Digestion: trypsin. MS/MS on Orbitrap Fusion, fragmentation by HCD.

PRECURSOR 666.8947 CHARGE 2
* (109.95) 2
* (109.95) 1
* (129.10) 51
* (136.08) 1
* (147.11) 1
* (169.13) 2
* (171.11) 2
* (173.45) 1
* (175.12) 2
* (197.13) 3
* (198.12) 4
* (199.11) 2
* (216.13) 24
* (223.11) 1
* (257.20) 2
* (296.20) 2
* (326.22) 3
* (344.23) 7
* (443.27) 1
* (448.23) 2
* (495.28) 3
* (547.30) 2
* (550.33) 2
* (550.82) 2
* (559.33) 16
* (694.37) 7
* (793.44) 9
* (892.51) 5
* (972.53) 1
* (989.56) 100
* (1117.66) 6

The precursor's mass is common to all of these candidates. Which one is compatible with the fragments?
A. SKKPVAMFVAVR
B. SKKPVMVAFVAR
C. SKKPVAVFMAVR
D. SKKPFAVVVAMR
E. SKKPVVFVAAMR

Answer: E

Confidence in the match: 99%
Annotated peaks: 169.13 is int. PV-CO; 171.11 is int. VA; 175.12 is y1+; 197.13 is int. PV; 198.12 is b2-H2O+; 199.11 is b2-NH3+; 216.13 is b2+; 257.20 is int. KK; 296.20 is int. PVV; 326.22 is b3-H2O+; 344.23 is b3+; 443.27 is int. PVVF; 448.23 is y4+; 495.28 is y9++; 547.30 is y5+; 550.82 is y10-NH3++; 559.33 is y10++; 694.37 is y6+; 793.44 is y7+; 892.51 is y8+; 972.53 is y9-NH3+; 989.56 is y9+; 1117.66 is y10+